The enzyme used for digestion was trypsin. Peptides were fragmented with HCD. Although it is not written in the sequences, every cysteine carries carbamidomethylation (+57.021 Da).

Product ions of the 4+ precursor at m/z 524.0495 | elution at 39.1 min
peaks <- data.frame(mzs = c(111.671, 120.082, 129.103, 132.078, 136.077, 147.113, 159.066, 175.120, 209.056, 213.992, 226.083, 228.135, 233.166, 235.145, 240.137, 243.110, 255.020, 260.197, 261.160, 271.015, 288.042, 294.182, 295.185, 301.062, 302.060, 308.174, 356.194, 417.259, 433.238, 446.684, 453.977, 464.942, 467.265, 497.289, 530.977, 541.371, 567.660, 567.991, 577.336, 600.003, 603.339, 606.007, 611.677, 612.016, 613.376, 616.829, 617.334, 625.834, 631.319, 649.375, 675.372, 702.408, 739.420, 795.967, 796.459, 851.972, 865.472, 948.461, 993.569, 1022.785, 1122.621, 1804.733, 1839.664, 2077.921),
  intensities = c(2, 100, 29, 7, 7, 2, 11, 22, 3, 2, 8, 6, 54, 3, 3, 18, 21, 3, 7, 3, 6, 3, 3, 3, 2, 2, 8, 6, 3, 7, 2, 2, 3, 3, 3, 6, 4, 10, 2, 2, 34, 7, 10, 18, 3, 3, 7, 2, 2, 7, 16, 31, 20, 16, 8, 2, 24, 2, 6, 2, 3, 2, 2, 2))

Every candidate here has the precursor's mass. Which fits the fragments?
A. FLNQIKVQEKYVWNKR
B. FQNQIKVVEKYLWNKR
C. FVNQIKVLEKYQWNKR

A - FLNQIKVQEKYVWNKR. Number of matched b and y ions: 17 for A, 5 for B and 4 for C.

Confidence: 0.99
Peaks accounted for: 120.082 imm F, 136.077 imm Y, 175.120 y1, 228.135 LN internal, 233.166 a2, 243.110 NQ internal, 261.160 b2, 356.194 LNQ internal, 417.259 y3, 433.238 y6²⁺, 497.289 y7²⁺, 530.977 y12³⁺, 603.339 y4, 611.677 y14³⁺, 612.016 y14³⁺ 13C, 616.829 y9-H2O²⁺, 617.334 y9-NH3²⁺, 625.834 y9²⁺, 649.375 y15³⁺, 675.372 y10²⁺, 702.408 y5, 739.420 y11²⁺, 795.967 y12²⁺, 865.472 y6, 993.569 y7, 1122.621 y8